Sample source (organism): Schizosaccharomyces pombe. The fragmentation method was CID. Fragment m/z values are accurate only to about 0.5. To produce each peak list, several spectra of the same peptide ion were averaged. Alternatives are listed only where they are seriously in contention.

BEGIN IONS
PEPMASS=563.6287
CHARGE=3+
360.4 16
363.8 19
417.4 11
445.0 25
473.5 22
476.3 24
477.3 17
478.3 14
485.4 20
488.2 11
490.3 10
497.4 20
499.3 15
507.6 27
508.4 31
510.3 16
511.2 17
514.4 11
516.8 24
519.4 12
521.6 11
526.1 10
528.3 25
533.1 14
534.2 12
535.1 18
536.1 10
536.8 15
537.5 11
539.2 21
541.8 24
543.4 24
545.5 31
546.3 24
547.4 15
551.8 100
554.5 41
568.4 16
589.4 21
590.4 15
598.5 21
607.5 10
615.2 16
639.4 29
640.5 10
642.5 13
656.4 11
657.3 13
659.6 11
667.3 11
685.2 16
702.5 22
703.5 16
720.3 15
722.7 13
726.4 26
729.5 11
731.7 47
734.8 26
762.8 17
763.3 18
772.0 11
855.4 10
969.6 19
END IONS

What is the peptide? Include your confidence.
* QVEHIINESAAHGVGK	99%

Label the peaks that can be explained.
| m/z | ion |
|---|---|
| 360.4 | y4+ |
| 363.8 | y8++ |
| 476.3 | b4-H2O+ or y10-H2O++ |
| 485.4 | y10++ |
| 497.4 | y5+ |
| 526.1 | b9++ |
| 541.8 | y11++ |
| 568.4 | y6+ |
| 589.4 | b5-H2O+ or y12-H2O++ |
| 598.5 | y12++ |
| 607.5 | b5+ |
| 639.4 | y7+ |
| 640.5 | y7+ isotope |
| 702.5 | b6-H2O+ |
| 726.4 | y8+ |
| 731.7 | y14++ |
| 772.0 | b15++ or y15-H2O++ |
| 855.4 | y9+ |
| 969.6 | y10+ |

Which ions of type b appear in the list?
b5 and b9.